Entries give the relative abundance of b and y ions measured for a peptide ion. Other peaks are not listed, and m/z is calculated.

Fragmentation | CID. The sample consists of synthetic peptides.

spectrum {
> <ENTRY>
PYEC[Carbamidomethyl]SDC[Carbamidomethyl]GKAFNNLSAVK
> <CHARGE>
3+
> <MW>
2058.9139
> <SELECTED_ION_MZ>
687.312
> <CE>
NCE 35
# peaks
#1 moz:246.181, I:2.0, ann:y2
#2 moz:261.123, I:9.0, ann:b2
#3 moz:317.218, I:2.0, ann:y3
#4 moz:390.166, I:7.0, ann:b3
#5 moz:404.250, I:4.0, ann:y4
#6 moz:446.748, I:1.0, ann:y8++
#7 moz:517.334, I:2.0, ann:y5
#8 moz:546.314, I:3.0, ann:y10++
#9 moz:549.205, I:2.0, ann:b9++
#10 moz:550.197, I:5.0, ann:b4
#11 moz:574.825, I:4.0, ann:y11++
#12 moz:584.724, I:8.0, ann:b10++
#13 moz:631.377, I:6.0, ann:y6
#14 moz:637.229, I:4.0, ann:b5
#15 moz:654.840, I:51.0, ann:y12++
#16 moz:658.258, I:7.0, ann:b11++
#17 moz:712.354, I:7.0, ann:y13++
#18 moz:715.279, I:3.0, ann:b12++
#19 moz:745.420, I:11.0, ann:y7
#20 moz:752.256, I:17.0, ann:b6
#21 moz:755.870, I:13.0, ann:y14++
#22 moz:772.301, I:5.0, ann:b13++
#23 moz:828.843, I:5.0, ann:b14++
#24 moz:835.885, I:43.0, ann:y15++
#25 moz:872.359, I:2.0, ann:b15++
#26 moz:892.489, I:23.0, ann:y8
#27 moz:900.406, I:100.0, ann:y16++
#28 moz:907.877, I:6.0, ann:b16++
#29 moz:912.286, I:4.0, ann:b7
#30 moz:957.411, I:6.0, ann:b17++
#31 moz:963.526, I:12.0, ann:y9
#32 moz:969.308, I:2.0, ann:b8
#33 moz:981.938, I:44.0, ann:y17++
#34 moz:1097.403, I:4.0, ann:b9
#35 moz:1148.642, I:1.0, ann:y11
}

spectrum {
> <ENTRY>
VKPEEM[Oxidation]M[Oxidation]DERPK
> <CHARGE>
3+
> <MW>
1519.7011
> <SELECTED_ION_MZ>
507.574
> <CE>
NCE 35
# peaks
#1 moz:228.171, I:4.0, ann:b2
#2 moz:583.309, I:1.0, ann:b5
#3 moz:647.276, I:100.0, ann:y10++
}

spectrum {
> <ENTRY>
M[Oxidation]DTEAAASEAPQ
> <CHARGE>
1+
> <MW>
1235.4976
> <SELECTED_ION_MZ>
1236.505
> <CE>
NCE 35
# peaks
#1 moz:564.197, I:2.0, ann:b5
#2 moz:602.278, I:2.0, ann:y6
#3 moz:635.234, I:3.0, ann:b6
#4 moz:673.315, I:2.0, ann:y7
#5 moz:706.271, I:13.0, ann:b7
#6 moz:744.352, I:3.0, ann:y8
#7 moz:793.303, I:5.0, ann:b8
#8 moz:922.346, I:20.0, ann:b9
#9 moz:993.383, I:100.0, ann:b10
#10 moz:1090.436, I:3.0, ann:b11
}

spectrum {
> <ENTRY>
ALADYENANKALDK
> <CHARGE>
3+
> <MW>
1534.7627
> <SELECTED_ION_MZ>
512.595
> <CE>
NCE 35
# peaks
#1 moz:185.128, I:5.0, ann:b2
#2 moz:583.296, I:2.0, ann:y10++
#3 moz:640.810, I:6.0, ann:y11++
#4 moz:676.328, I:100.0, ann:y12++
#5 moz:732.870, I:2.0, ann:y13++
}

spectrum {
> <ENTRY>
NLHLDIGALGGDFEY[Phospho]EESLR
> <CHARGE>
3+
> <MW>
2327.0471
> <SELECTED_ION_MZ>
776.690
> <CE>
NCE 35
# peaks
#1 moz:228.134, I:2.0, ann:b2
#2 moz:288.203, I:11.0, ann:y2
#3 moz:297.156, I:1.0, ann:b5++
#4 moz:365.193, I:3.0, ann:b3
#5 moz:375.235, I:25.0, ann:y3
#6 moz:417.727, I:7.0, ann:b8++
#7 moz:438.679, I:2.0, ann:y6++
#8 moz:474.269, I:11.0, ann:b9++
#9 moz:478.277, I:4.0, ann:b4
#10 moz:502.780, I:11.0, ann:b10++
#11 moz:503.200, I:22.0, ann:y7++
#12 moz:504.278, I:19.0, ann:y4
#13 moz:531.291, I:5.0, ann:b11++
#14 moz:576.734, I:90.0, ann:y8++
#15 moz:588.804, I:45.0, ann:b12++
#16 moz:593.304, I:9.0, ann:b5
#17 moz:633.320, I:30.0, ann:y5
#18 moz:634.248, I:29.0, ann:y9++
#19 moz:662.338, I:69.0, ann:b13++
#20 moz:691.269, I:100.0, ann:y11++
#21 moz:706.388, I:23.0, ann:b6
#22 moz:726.859, I:78.0, ann:b14++
#23 moz:747.811, I:38.0, ann:y12++
#24 moz:763.410, I:20.0, ann:b7
#25 moz:783.330, I:3.0, ann:y13++
#26 moz:811.840, I:21.0, ann:y14++
#27 moz:834.447, I:59.0, ann:b8
#28 moz:848.374, I:32.0, ann:b15++
#29 moz:868.382, I:10.0, ann:y15++
#30 moz:876.350, I:72.0, ann:y6
#31 moz:912.896, I:15.0, ann:b16++
#32 moz:925.896, I:4.0, ann:y16++
#33 moz:947.531, I:50.0, ann:b9
#34 moz:977.417, I:52.0, ann:b17++
#35 moz:982.438, I:5.0, ann:y17++
#36 moz:1004.552, I:27.0, ann:b10
#37 moz:1005.392, I:74.0, ann:y7
#38 moz:1020.933, I:45.0, ann:b18++
#39 moz:1050.967, I:11.0, ann:y18++
#40 moz:1061.574, I:16.0, ann:b11
#41 moz:1077.475, I:14.0, ann:b19++
#42 moz:1107.509, I:4.0, ann:y19++
#43 moz:1152.461, I:27.0, ann:y8
#44 moz:1176.601, I:47.0, ann:b12
#45 moz:1267.488, I:8.0, ann:y9
#46 moz:1323.669, I:8.0, ann:b13
#47 moz:1324.509, I:14.0, ann:y10
#48 moz:1381.531, I:16.0, ann:y11
}